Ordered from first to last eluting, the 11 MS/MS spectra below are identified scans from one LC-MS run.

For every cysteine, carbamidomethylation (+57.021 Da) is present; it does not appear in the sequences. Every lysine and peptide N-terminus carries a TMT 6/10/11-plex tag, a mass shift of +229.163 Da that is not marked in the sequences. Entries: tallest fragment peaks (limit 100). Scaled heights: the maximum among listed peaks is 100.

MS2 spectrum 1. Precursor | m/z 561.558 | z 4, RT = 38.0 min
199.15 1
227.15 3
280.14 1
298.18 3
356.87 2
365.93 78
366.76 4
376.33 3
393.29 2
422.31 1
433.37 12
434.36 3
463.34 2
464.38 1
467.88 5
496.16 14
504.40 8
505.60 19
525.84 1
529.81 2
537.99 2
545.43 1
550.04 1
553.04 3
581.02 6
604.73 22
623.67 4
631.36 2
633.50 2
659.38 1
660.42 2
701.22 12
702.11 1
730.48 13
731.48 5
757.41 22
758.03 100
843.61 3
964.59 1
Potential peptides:
#1 QQHHQPMVQGIPEAGK - 90%
Fragment assignments: {"365.93": "y5(2+)", "376.33": "y1", "433.37": "y2", "434.36": "y2 13C", "504.40": "y3", "505.60": "b11(3+)", "604.73": "b14(3+)", "701.22": "b10(2+)", "730.48": "y5", "731.48": "y5 13C", "757.41": "b11(2+)", "843.61": "y6"}

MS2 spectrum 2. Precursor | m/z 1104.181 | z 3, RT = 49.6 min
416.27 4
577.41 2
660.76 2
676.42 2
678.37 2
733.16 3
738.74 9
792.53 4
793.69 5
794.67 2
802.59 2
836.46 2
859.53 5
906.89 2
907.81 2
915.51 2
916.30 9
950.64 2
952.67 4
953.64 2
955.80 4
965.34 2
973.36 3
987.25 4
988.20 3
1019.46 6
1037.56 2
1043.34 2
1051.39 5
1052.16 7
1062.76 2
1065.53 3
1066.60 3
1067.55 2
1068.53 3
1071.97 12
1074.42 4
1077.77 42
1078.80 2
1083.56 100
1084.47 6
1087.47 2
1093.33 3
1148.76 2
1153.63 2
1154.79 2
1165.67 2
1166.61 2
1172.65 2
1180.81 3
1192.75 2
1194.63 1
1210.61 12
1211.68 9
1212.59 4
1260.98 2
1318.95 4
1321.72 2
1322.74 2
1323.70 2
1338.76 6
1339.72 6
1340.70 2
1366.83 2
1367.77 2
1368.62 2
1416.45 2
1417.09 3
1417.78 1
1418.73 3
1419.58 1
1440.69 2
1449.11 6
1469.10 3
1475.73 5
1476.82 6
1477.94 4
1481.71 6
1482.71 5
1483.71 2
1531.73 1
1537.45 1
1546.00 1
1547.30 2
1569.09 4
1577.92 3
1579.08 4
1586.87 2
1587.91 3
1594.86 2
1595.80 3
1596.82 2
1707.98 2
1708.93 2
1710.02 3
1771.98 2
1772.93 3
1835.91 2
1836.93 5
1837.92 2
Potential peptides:
#1 ADM[+15.9949]LCNSQSNDILQHQGSNCGGTSNK - 99%
Fragment assignments: {"416.27": "b2", "676.42": "b4", "738.74": "y12(2+)", "792.53": "y6", "836.46": "b5", "1019.46": "b7-H2O", "1066.60": "y8", "1067.55": "y8 13C", "1165.67": "b8", "1210.61": "y10", "1211.68": "y10 13C", "1338.76": "y11", "1475.73": "y12", "1481.71": "b11", "1482.71": "b11 13C", "1835.91": "b14"}

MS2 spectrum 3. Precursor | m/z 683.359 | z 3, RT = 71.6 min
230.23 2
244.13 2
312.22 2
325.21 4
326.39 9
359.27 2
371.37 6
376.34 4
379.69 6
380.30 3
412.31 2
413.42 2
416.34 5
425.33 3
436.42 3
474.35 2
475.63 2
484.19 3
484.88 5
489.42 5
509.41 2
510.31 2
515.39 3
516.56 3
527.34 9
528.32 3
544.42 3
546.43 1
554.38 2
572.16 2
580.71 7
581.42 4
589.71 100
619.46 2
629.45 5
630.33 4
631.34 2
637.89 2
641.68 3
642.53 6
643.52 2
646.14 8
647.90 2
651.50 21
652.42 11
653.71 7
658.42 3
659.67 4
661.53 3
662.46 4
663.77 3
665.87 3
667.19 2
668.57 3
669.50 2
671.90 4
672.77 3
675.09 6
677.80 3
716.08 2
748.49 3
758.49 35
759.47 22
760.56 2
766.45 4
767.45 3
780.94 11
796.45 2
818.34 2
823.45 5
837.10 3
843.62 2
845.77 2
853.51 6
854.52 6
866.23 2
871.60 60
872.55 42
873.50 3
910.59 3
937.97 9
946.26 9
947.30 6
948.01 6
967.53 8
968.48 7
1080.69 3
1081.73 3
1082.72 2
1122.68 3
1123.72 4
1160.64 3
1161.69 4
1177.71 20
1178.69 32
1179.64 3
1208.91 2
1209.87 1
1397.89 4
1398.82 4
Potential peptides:
#1 ADVNEIPLNSDPEIHR - 99%
Fragment assignments: {"326.39": "y5(2+)", "416.34": "b2", "425.33": "y3", "515.39": "b3", "554.38": "y4", "589.71": "y10(2+) or b9-H2O(2+)", "629.45": "b4", "646.14": "y11(2+)", "651.50": "y5", "652.42": "y5 13C", "758.49": "b5", "759.47": "b5 13C", "766.45": "y6", "854.52": "b6-NH3", "871.60": "b6", "872.55": "b6 13C", "937.97": "b15(2+)", "967.53": "y8", "1080.69": "y9", "1081.73": "b8", "1082.72": "b8 13C", "1177.71": "y10", "1397.89": "b11"}

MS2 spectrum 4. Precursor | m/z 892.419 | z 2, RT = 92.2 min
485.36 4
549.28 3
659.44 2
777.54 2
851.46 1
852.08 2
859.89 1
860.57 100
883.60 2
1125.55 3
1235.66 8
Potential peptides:
#1 GM[+15.9949]DSCSLEIANWR - 90%
Fragment assignments: {"549.28": "b3", "659.44": "y5", "1125.55": "b8", "1235.66": "y10"}

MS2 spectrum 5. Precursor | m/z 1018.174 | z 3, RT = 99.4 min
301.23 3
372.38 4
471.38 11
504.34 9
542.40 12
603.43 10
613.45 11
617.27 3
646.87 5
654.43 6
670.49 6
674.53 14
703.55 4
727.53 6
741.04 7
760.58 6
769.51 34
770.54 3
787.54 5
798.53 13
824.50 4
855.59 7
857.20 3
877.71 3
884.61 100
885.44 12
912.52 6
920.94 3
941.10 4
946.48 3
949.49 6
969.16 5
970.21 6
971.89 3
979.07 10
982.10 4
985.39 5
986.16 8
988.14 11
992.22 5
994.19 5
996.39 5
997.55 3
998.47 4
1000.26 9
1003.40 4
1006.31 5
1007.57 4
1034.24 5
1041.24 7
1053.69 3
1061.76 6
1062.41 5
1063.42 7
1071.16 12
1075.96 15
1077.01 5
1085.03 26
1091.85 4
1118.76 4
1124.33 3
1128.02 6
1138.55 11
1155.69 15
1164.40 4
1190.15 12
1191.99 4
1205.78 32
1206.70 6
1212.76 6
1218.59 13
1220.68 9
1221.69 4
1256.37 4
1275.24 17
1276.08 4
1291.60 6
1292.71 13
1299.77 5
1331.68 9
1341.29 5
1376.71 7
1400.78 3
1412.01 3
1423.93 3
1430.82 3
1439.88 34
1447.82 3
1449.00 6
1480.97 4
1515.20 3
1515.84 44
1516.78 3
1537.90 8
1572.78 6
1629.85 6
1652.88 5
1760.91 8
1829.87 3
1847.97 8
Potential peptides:
#1 AAVAAGGAGGGGEGSTDGGMSPSHPLGILTDR - 99%
Fragment assignments: {"301.23": "b1", "372.38": "b2", "471.38": "b3", "504.34": "y4", "542.40": "b4", "603.43": "y11(2+)", "613.45": "b5", "646.87": "y12(2+)", "670.49": "b6", "674.53": "y6", "727.53": "b7", "741.04": "y14(2+)", "769.51": "y15(2+) or y7-H2O", "787.54": "y7", "798.53": "b8", "855.59": "b9", "877.71": "y17(2+)", "884.61": "y8", "885.44": "y8 13C", "920.94": "y18(2+)", "949.49": "y19(2+)", "1007.57": "b23-H2O(2+)", "1071.16": "y22(2+)", "1075.96": "b24-H2O(2+)", "1085.03": "b24(2+)", "1128.02": "y24(2+)", "1155.69": "b13", "1190.15": "b26(2+)", "1205.78": "y11", "1206.70": "y11 13C", "1212.76": "b14", "1218.59": "b27(2+)", "1220.68": "y27(2+)", "1256.37": "y28(2+)", "1275.24": "b28(2+)", "1291.60": "y29(2+)", "1292.71": "y12", "1299.77": "b15", "1331.68": "b29(2+)", "1341.29": "y30(2+)", "1376.71": "y31(2+)", "1400.78": "b16", "1423.93": "y13", "1439.88": "b31(2+)", "1480.97": "y14", "1515.84": "b17", "1516.78": "b17 13C", "1537.90": "y15", "1572.78": "b18", "1629.85": "b19", "1652.88": "y16", "1760.91": "b20", "1829.87": "b21-H2O", "1847.97": "b21"}

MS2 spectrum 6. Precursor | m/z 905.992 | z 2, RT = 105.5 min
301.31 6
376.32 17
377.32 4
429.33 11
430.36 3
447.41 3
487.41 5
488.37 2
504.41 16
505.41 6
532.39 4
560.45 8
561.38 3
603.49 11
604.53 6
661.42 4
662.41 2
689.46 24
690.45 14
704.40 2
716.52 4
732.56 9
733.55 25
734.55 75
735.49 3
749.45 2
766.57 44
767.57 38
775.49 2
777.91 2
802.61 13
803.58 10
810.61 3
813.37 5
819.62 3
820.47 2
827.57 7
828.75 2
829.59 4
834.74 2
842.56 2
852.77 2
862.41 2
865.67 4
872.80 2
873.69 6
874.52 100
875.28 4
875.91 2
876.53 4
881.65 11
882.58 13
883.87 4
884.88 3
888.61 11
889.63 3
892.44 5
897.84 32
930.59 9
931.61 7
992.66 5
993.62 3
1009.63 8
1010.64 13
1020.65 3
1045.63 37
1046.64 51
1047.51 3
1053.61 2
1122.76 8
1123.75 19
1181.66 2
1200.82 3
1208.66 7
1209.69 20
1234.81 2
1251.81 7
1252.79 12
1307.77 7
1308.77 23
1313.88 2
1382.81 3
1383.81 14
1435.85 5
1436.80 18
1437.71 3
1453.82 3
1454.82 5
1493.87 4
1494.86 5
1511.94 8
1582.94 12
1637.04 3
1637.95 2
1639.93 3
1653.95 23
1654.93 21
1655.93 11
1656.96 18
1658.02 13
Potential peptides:
#1 AQMELQDYVQK - 99%
Fragment assignments: {"301.31": "b1", "376.32": "y1", "377.32": "y1 13C", "429.33": "b2", "430.36": "b2 13C", "487.41": "y2-NH3", "504.41": "y2", "532.39": "a3", "560.45": "b3", "561.38": "b3 13C", "603.49": "y3", "661.42": "a4", "689.46": "b4", "749.45": "y4-NH3", "766.57": "y4", "802.61": "b5", "881.65": "y5", "930.59": "b6", "992.66": "y6-NH3", "993.62": "y6-NH3 13C", "1009.63": "y6", "1045.63": "b7", "1122.76": "y7", "1208.66": "b8", "1234.81": "y8-NH3", "1251.81": "y8", "1307.77": "b9", "1382.81": "y9", "1435.85": "b10", "1493.87": "y10-NH3"}

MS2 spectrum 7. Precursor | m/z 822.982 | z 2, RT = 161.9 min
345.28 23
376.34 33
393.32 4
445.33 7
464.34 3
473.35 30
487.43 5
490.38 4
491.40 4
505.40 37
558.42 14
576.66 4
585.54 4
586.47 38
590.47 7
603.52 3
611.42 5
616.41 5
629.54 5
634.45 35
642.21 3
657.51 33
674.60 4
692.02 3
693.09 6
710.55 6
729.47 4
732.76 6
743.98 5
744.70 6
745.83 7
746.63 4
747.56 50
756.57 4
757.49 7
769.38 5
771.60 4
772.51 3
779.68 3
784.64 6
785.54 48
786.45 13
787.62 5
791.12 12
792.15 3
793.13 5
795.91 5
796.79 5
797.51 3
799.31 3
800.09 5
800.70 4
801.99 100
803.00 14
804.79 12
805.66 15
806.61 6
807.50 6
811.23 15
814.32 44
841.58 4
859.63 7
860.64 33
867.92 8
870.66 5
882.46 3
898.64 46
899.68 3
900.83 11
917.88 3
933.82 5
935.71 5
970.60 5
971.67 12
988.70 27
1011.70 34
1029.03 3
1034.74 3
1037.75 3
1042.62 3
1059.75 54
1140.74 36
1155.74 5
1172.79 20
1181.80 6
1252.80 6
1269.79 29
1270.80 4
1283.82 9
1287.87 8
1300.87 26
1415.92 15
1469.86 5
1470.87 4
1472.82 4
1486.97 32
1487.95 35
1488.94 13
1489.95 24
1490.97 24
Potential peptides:
#1 DQLAQLLEEK - 99%
Fragment assignments: {"345.28": "b1", "376.34": "y1", "445.33": "a2", "473.35": "b2", "487.43": "y2-H2O", "505.40": "y2", "558.42": "a3", "586.47": "b3", "616.41": "y3-H2O", "629.54": "a4", "634.45": "y3", "657.51": "b4", "729.47": "y4-H2O", "747.56": "y4", "757.49": "a5", "785.54": "b5", "786.45": "b5 13C", "814.32": "prec-H2O(2+)", "860.64": "y5", "870.66": "a6", "898.64": "b6", "899.68": "b6 13C", "970.60": "y6-H2O", "971.67": "y6-NH3", "988.70": "y6", "1011.70": "b7", "1059.75": "y7", "1140.74": "b8", "1155.74": "y8-NH3", "1172.79": "y8", "1252.80": "b9-NH3", "1269.79": "b9", "1270.80": "b9 13C", "1283.82": "y9-NH3", "1300.87": "y9"}

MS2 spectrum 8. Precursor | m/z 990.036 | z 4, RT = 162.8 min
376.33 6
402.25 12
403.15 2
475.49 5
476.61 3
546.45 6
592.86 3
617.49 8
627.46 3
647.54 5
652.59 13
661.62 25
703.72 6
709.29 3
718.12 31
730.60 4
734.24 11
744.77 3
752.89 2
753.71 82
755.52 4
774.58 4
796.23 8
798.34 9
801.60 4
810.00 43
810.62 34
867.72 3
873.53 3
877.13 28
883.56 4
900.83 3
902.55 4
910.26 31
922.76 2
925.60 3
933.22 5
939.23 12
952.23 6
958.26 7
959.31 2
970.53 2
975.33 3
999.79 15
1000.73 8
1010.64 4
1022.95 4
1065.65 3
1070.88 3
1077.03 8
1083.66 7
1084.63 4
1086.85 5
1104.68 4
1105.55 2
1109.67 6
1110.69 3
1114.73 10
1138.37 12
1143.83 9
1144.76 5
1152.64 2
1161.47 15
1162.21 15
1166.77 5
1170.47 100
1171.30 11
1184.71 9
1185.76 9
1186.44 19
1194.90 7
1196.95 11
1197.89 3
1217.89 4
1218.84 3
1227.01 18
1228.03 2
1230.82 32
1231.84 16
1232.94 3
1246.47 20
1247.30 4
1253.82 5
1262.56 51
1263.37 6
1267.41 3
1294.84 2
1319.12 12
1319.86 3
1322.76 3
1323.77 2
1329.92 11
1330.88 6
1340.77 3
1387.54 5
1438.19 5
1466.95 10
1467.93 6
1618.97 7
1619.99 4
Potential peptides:
#1 GDPQQQSITHIAIPQEAYNAVHVSGSPTALAAVK - 99%
Fragment assignments: {"376.33": "y1", "402.25": "b2", "403.15": "b2 13C", "475.49": "y2", "546.45": "y3", "617.49": "y4", "627.46": "b4", "661.62": "b10(2+)", "718.12": "b11(2+)", "730.60": "y5", "734.24": "y13(2+)", "753.71": "b12(2+)", "755.52": "b5", "801.60": "y6", "810.00": "b13(2+)", "877.13": "b22(3+)", "883.56": "b6", "902.55": "y7", "910.26": "b23(3+)", "939.23": "b24(3+)", "970.53": "b7", "999.79": "y8", "1000.73": "y8 13C", "1065.65": "b8-H2O", "1083.66": "b8", "1084.63": "b8 13C", "1086.85": "y9", "1114.73": "b30(3+)", "1138.37": "b31(3+)", "1143.83": "y10", "1144.76": "y10 13C", "1161.47": "b19(2+) or y21-H2O(2+)", "1166.77": "b9-H2O", "1170.47": "y21(2+)", "1184.71": "b9", "1186.44": "y32(3+)", "1196.95": "b20(2+)", "1227.01": "y22(2+)", "1230.82": "y11", "1231.84": "y11 13C", "1246.47": "b21(2+)", "1262.56": "y23(2+)", "1319.12": "y24(2+)", "1329.92": "y12", "1330.88": "y12 13C", "1387.54": "y25(2+)", "1466.95": "y13", "1467.93": "y13 13C"}

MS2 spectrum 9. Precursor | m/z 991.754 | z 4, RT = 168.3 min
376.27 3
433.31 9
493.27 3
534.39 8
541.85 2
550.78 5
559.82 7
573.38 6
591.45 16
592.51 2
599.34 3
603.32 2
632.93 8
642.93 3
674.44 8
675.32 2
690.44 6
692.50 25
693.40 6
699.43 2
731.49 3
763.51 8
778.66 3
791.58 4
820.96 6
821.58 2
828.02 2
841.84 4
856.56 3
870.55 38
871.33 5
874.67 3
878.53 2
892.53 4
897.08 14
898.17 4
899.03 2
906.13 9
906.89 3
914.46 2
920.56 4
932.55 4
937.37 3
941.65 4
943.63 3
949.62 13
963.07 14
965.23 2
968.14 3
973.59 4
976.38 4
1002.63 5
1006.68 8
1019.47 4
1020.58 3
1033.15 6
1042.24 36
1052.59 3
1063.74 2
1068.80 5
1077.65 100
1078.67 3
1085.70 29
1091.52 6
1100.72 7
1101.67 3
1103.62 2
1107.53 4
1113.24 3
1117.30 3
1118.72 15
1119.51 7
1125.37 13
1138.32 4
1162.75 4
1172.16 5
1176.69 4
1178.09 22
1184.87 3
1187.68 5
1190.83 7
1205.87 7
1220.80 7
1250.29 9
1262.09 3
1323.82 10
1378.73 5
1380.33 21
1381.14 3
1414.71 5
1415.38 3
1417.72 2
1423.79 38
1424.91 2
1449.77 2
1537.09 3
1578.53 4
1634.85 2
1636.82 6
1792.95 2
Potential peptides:
#1 GISEDSHLESLQDVGQSAAPTFM[+15.9949]ISPETVTGTGK - 99%
Fragment assignments: {"376.27": "y1", "433.31": "y2", "534.39": "y3", "573.38": "y4-H2O", "591.45": "y4", "592.51": "y4 13C", "642.93": "b10(2+)", "674.44": "y5-H2O", "675.32": "y5-H2O 13C", "692.50": "y5", "693.40": "y5 13C", "699.43": "b11(2+)", "731.49": "b5", "791.58": "y6", "870.55": "b14(2+)", "874.67": "y7-H2O", "892.53": "y7", "897.08": "y15-H2O(2+)", "906.13": "y15(2+)", "963.07": "b16(2+)", "1006.68": "b17(2+)", "1042.24": "b18(2+)", "1077.65": "b19(2+)", "1100.72": "y9-H2O", "1113.24": "y20(2+)", "1118.72": "y9", "1162.75": "y21(2+)", "1176.69": "b21(2+)", "1187.68": "y10-H2O", "1205.87": "y10", "1250.29": "b22(2+)", "1323.82": "b23(2+)", "1380.33": "b24(2+)", "1423.79": "b25(2+)", "1636.82": "b29(2+)", "1792.95": "y15-H2O"}

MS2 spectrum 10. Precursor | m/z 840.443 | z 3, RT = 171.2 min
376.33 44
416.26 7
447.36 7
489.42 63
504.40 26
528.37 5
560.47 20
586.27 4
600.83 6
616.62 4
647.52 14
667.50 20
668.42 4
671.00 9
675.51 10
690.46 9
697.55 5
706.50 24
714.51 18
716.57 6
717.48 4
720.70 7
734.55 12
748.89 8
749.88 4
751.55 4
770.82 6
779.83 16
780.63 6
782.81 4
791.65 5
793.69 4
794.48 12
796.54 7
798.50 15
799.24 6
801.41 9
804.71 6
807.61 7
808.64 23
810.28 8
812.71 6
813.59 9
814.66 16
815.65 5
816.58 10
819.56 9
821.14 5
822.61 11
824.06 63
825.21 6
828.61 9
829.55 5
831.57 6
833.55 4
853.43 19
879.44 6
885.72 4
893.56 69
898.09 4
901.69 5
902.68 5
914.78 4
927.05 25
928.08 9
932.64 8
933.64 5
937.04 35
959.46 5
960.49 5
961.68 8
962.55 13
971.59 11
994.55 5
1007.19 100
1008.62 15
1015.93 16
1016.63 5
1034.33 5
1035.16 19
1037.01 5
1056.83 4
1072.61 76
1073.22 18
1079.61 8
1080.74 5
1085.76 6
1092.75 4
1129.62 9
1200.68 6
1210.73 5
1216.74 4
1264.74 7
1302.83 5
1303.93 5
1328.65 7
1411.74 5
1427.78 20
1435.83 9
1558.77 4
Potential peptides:
#1 TYEYDDIAQVCVVSSAIK - 99%
Fragment assignments: {"376.33": "y1", "489.42": "y2", "560.47": "y3", "647.52": "y4", "714.51": "b10(2+)", "716.57": "y5-H2O", "734.55": "y5", "794.48": "b11(2+)", "816.58": "y6-NH3", "833.55": "y6", "893.56": "b13(2+)", "932.64": "y7", "933.64": "y7 13C", "937.04": "b14(2+)", "971.59": "b15-H2O(2+)", "1007.19": "b16-H2O(2+)", "1015.93": "b16(2+)", "1072.61": "b17(2+)", "1092.75": "y8", "1129.62": "b7", "1200.68": "b8", "1302.83": "y10-NH3", "1303.93": "y10-NH3 13C", "1328.65": "b9", "1427.78": "b10"}

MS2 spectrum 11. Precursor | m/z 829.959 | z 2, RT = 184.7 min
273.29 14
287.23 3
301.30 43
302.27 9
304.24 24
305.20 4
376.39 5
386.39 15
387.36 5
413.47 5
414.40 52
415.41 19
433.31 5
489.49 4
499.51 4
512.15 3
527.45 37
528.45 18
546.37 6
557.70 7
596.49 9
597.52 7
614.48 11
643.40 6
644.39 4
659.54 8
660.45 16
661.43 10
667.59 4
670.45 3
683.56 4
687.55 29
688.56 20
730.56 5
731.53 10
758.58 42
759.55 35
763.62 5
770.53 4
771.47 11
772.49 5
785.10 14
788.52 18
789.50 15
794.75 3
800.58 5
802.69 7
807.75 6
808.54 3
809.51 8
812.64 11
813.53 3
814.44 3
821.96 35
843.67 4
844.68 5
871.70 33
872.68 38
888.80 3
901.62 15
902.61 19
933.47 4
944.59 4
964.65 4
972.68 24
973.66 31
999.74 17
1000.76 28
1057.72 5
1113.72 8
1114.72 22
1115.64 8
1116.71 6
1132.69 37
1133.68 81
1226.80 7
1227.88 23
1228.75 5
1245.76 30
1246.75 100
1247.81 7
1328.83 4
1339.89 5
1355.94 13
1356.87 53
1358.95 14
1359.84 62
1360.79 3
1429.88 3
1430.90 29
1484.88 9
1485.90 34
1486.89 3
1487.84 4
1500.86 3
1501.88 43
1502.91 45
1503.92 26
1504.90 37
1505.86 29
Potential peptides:
#1 AILCAIQNLEER - 99%
Fragment assignments: {"273.29": "a1", "287.23": "y2-NH3", "301.30": "b1", "304.24": "y2", "386.39": "a2", "414.40": "b2", "415.41": "b2 13C", "433.31": "y3", "499.51": "a3", "527.45": "b3", "546.37": "y4", "614.48": "y10-H2O(2+)", "643.40": "y5-NH3", "659.54": "a4", "660.45": "y5", "687.55": "b4", "730.56": "a5", "758.58": "b5", "770.53": "y6-H2O", "771.47": "y6-NH3", "772.49": "y6-NH3 13C", "788.52": "y6", "843.67": "a6", "871.70": "b6", "901.62": "y7", "972.68": "y8", "999.74": "b7", "1113.72": "b8", "1114.72": "y9-H2O", "1132.69": "y9", "1226.80": "b9", "1245.76": "y10", "1355.94": "b10", "1358.95": "y11", "1484.88": "b11"}

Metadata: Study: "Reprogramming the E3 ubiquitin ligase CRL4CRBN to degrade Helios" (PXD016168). The sample analysed here came from Homo sapiens. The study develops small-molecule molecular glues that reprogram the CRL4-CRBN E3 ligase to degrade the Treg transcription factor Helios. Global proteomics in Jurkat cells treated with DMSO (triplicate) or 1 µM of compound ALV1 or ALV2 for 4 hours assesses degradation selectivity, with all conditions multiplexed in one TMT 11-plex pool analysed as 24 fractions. Sample details: run type: fraction series; strain: Jurkat; material: cells; health: T-cell acute lymphoblastic leukemia cell line; time: 4 hours; tmt channels: vehicle (DMSO) x3, ALV1 1 µM, ALV2 1 µM; fraction: 18. The sample was digested using trypsin. Note that the data were acquired on Orbitrap Fusion Lumos with CID fragmentation. Expect fragment mass errors of up to 0.5 m/z.